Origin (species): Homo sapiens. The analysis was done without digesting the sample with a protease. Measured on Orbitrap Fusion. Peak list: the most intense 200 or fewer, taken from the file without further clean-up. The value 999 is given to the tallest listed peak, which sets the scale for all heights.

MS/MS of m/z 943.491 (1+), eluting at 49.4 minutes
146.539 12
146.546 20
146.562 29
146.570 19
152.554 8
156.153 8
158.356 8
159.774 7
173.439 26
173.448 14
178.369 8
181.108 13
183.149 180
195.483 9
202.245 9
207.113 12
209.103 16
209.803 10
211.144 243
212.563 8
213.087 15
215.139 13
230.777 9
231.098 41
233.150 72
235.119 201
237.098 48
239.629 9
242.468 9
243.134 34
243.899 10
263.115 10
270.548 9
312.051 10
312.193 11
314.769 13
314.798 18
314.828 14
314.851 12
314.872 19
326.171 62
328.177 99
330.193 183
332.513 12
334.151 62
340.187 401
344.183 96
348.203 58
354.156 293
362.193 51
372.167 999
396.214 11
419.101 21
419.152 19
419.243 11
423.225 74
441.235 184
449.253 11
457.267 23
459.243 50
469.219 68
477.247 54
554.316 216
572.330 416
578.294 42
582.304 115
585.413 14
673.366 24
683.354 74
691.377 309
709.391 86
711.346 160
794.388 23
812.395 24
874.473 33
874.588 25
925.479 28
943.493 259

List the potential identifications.
YAHPLETL (secure)

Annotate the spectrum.
233.150 y2, 362.193 y3, 572.330 y5, 709.391 y6, 372.167 b3, 469.219 b4, 582.304 b5, 711.346 b6, 812.395 b7, 215.139 y2-H2O, 344.183 y3-H2O, 457.267 y4-H2O, 554.316 y5-H2O, 691.377 y6-H2O, 794.388 b7-H2O, 207.113 a2, 683.354 a6, 925.479 precursor-H2O, 943.493 precursor, 181.108 int(AH-CO), 183.149 int(PL-CO), 209.103 int(AH), 211.144 int(PL), 213.087 int(ET-H2O), 231.098 int(ET), 235.119 int(HP), 243.134 int(LE), 340.187 int(PLE), 348.203 int(HPL), 419.243 int(AHPL), 441.235 int(PLET), 477.247 int(HPLE)

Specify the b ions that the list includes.
b3, b4, b5, b6 and b7.

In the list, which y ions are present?
y2, y3, y5 and y6.

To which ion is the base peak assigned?
m/z 372.167, ion b3, the first 3 residues (YAH), charge 1+.

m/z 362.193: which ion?
Peak at m/z 362.193, assigned y3: the last 3 residues (ETL), charge 1+.